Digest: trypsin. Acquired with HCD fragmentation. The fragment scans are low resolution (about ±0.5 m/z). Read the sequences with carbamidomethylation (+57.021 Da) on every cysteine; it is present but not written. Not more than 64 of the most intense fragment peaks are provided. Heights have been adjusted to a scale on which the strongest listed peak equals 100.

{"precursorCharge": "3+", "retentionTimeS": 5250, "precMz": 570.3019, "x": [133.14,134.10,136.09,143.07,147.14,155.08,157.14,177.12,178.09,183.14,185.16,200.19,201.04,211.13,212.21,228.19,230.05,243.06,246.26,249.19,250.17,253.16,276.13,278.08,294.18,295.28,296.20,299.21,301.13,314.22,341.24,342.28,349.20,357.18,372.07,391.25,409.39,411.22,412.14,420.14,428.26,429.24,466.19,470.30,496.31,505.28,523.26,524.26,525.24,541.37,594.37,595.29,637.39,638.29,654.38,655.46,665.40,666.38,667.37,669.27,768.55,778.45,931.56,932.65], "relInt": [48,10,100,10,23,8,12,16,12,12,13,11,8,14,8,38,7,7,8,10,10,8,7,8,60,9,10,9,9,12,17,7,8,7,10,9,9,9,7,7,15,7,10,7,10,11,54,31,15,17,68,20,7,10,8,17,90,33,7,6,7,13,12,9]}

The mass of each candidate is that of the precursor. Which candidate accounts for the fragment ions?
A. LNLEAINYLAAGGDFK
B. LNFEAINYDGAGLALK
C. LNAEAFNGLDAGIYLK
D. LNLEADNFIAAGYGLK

A, LNLEAINYLAAGGDFK. The number of matched b and y ions is 15 for A, 3 for B, 5 for C and 5 for D.

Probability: 99%
Peak identities: 136.09 (imm Y) | 147.14 (y(1)) | 200.19 (a(2)) | 211.13 (b(2)-NH3) | 228.19 (b(2)) | 276.13 (y(2)-H2O) | 294.18 (y(2)) | 341.24 (b(3)) | 391.25 (y(3)-H2O) | 409.39 (y(3)) | 466.19 (y(4) or b(8)++) | 470.30 (b(4)) | 505.28 (y(5)-H2O) | 523.26 (y(5)) | 541.37 (b(5)) | 594.37 (y(6)) | 595.29 (y(6) isotope) | 637.39 (b(6)-NH3) | 654.38 (b(6)) | 665.40 (y(7)) | 666.38 (y(7) isotope) | 768.55 (b(7)) | 778.45 (y(8)) | 931.56 (b(8)) | 932.65 (b(8) isotope)